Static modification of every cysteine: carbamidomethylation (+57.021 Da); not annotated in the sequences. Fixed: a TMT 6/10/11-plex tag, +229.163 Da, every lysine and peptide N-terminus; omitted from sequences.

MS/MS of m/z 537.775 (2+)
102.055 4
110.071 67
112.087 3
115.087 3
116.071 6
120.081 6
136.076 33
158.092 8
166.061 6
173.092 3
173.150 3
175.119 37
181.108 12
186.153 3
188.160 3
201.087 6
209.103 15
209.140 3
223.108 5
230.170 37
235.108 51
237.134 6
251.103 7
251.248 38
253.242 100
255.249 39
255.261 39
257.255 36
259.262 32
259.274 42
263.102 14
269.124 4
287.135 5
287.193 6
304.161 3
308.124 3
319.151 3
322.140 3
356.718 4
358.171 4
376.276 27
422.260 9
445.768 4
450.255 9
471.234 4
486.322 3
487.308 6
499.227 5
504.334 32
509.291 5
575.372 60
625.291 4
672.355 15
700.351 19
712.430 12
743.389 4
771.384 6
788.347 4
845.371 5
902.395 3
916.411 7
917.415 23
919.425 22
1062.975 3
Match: GYSYAER
Probability correct: 95%
Lower-ranked matches: none
Molecular formula: C45[13C]4H72N11[15N]O15 | Monoisotopic mass: 1073.5345 Da | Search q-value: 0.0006 | Source protein: coproporphyrinogen oxidase (MGAL_10B032093, A0A8B6FU44) | Neutral mass: 1073.535 Da | Stretches of unproven order: S3-Y4
Labelled peaks:
175.119: y_1
304.161: y_2
625.291: y_5
788.347: y_6
287.193: b_1
450.255: b_2
700.351: b_4
771.384: b_5
158.092: y_1-NH3
287.135: y_2-NH3
358.171: y_3-NH3
422.260: a_2
509.291: a_3
672.355: a_4
743.389: a_5
102.055: E immonium
112.087: R-NH3 immonium
136.076: Y immonium
230.170: cleaved tag

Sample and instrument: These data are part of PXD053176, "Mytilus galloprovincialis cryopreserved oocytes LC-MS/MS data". In terms of species, the sample is from Mytilus galloprovincialis. The proteins underwent trypsin digestion. MS/MS acquired on LTQ Orbitrap Elite.